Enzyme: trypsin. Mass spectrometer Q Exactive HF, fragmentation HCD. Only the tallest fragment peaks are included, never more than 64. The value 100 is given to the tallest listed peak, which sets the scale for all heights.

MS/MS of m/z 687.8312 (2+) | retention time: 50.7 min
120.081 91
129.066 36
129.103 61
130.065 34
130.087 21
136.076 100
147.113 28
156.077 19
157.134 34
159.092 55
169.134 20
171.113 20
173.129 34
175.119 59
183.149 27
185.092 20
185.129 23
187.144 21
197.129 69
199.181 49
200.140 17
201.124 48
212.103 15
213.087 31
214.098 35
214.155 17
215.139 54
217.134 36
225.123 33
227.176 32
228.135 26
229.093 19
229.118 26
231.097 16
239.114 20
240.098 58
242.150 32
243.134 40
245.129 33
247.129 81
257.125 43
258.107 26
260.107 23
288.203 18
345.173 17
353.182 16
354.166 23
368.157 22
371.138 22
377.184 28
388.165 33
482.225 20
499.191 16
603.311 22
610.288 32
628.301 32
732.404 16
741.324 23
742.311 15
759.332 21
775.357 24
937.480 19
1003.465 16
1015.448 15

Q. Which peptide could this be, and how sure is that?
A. ELEQQMQQILD (0.99)

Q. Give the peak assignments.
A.
a2: 215.14
b2-H2O: 225.12
y2-H2O: 229.12
b2: 243.13
y2: 247.13
b3-H2O: 354.17
QQM internal: 388.17
b4-H2O: 482.23
b5-H2O: 610.29
b6-H2O: 741.32
b6-NH3: 742.31
b6: 759.33
b8: 1015.45

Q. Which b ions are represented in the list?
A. b2, b6 and b8.

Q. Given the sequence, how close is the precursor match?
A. Error in ppm: -1.3 (calculated m/z 687.8321).

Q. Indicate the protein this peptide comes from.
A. Carnitine O-palmitoyltransferase 1, liver isoform (Cpt1a, P97742), residues 358 to 368.

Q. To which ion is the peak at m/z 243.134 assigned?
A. The m/z 243.134 peak is b2, meaning the first 2 residues (EL), charge 1+.